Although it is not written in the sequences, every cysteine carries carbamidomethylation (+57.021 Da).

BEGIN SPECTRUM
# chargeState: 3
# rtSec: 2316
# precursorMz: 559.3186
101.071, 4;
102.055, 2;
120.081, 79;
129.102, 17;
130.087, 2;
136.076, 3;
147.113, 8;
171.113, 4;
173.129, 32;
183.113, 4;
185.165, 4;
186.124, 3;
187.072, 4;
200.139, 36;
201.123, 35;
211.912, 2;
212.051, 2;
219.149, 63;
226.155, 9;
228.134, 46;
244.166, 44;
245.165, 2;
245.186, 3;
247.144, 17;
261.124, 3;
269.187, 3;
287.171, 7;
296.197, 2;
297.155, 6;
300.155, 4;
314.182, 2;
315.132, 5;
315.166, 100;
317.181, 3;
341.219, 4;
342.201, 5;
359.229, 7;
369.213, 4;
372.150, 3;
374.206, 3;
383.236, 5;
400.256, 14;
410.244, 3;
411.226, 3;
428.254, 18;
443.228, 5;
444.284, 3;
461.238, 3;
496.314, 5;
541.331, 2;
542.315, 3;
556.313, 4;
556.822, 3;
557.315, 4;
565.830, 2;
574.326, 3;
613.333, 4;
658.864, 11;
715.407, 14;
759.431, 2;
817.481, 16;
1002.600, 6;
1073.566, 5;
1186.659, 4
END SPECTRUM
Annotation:
y1 147.113
y2 244.166
y4 444.284
y7 817.481
y9 1002.600
y10^2+ 565.830
y12^2+ 658.864
y13^2+ 715.407
b2 247.144
y1-H2O 129.102
y1-NH3 130.087
y2-H2O 226.155
y10-H2O^2+ 556.822
y10-NH3^2+ 557.315
a2 219.149
int IGE 300.155
int QGK 314.182
int GEQ 315.132
int GEQG 372.150
int PYI 374.206
int EQGK 443.228
int PYIS 461.238
int PYISL 574.326
Q immonium 101.071
E immonium 102.055
F immonium 120.081
Y immonium 136.076
Proposed peptide: FVIGEQGKPYISLPK
Conf.: almost certain
Next best: n/a
Molecular formula: C80H126N18O21 | Mass error: -0.3 ppm | Organism: Saccharomyces cerevisiae | Neutral mass: 1674.934 Da | Termini: one end was not made by the enzyme | Order taken from the database: F1-V2, G4-E5, G7-K8, P9-I11, S12-L13

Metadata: The sample material stems from Saccharomyces cerevisiae. The study asks how glucose availability, via the Ras-cAMP-PKA pathway, regulates histone H3K4 trimethylation through phosphorylation of the demethylase Jhd2 by the PKA subunit Tpk2. Affinity purification-mass spectrometry of tagged Jhd2 and Tpk2 from yeast was used to find interacting proteins and to map Jhd2 phosphorylation sites (S321, S340). Sample details: material: affinity-purified protein complexes from cell lysate; medium: YPD rich medium; time: grown to OD600 1.0; extract: anti-FLAG or IgG bead affinity purification, on-bead trypsin digest. Protease: trypsin. The measurements used Q Exactive HF as the mass spectrometer and HCD for fragmentation.